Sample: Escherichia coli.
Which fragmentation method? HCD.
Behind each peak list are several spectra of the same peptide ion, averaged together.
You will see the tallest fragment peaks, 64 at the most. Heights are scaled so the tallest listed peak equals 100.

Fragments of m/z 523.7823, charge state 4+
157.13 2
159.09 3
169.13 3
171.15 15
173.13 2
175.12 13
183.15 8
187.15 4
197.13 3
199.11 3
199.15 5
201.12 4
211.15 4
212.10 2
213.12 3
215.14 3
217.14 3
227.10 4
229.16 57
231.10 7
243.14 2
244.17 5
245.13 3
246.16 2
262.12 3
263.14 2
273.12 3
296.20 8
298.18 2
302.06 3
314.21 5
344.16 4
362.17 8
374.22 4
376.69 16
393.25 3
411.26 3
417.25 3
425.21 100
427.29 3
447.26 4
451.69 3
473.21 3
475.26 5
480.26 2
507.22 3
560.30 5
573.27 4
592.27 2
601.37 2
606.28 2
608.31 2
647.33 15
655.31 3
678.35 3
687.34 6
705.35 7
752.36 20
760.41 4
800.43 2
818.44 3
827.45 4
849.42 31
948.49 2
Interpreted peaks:
175.12,y1
246.16,y2
374.22,y3
560.30,y4
647.33,y5
760.41,y6
948.49,y8
201.12,b2
314.21,b3
427.29,b4
296.20,b3-H2O
173.13,a2
159.09,immonium W
ID: LSIIPEYTLNSTLSWQAR
Certainty: 0.99
Modifications: none
Chemical formula: C95H150N24O29
Calculated mass: 2091.1001 Da